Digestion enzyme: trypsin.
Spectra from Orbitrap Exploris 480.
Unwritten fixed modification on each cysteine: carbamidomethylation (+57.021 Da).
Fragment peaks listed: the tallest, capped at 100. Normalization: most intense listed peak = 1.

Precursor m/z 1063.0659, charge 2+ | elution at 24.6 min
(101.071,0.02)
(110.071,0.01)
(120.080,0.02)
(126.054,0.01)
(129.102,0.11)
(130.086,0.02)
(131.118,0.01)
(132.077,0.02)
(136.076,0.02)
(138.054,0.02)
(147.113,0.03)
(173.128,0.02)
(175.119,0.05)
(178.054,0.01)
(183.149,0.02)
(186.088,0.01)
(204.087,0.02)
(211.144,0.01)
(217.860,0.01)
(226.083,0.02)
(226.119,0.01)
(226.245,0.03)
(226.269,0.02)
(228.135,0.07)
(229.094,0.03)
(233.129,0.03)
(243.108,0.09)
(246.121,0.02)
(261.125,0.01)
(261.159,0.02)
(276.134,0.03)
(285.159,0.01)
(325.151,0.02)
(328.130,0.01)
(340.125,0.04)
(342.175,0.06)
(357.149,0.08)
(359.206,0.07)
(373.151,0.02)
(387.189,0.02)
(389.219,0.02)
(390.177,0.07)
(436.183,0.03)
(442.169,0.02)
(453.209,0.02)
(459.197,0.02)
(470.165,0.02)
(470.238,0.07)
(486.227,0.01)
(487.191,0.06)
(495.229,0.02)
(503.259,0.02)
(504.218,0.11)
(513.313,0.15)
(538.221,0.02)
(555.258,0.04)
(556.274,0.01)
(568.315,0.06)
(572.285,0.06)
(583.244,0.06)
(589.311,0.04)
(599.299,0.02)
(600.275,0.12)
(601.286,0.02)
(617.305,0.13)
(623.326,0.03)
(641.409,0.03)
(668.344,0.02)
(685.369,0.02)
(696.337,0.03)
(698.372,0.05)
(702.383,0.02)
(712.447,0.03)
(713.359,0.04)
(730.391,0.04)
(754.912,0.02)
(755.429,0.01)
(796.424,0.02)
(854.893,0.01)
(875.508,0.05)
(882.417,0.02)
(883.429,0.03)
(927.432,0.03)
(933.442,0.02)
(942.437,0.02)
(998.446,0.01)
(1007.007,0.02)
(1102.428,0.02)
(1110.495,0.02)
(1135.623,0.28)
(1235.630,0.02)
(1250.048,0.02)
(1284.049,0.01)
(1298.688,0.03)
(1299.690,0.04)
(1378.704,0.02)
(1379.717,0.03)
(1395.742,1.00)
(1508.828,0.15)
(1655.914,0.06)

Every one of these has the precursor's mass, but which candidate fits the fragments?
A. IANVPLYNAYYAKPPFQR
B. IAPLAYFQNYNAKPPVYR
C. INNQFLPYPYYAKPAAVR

C. Matching the b and y ions to the spectrum gives 1 for A, 2 for B and 18 for C.

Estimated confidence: confident
Fragment matches:
ion	m/z
y1	175.119
y5	513.313
y6	641.409
y7	712.447
y8	875.508
y10	1135.623
y10^2	568.315
y11	1298.688
y12	1395.742
y12^2	698.372
y13	1508.828
y13^2	754.912
y14	1655.914
b2	228.135
b3	342.175
b4	470.238
b5	617.305
b6	730.391
y12-NH3	1378.704
b3-NH3	325.151
b4-NH3	453.209
b5-H2O	599.299
b5-NH3	600.275
b6-NH3	713.359
a5	589.311
int LP-CO	183.149
int LP	211.144
int NN	229.094
int PY-CO	233.129
int NQ	243.108
int PY	261.125
int FL	261.159
int QF	276.134
int NNQ	357.149
int QFL	389.219
int NQF	390.177
int NQFL	503.259
int NNQF	504.218
immonium Q	101.071
immonium F	120.080
immonium Y	136.076
y11 isotope	1299.690
y12-NH3 isotope	1379.717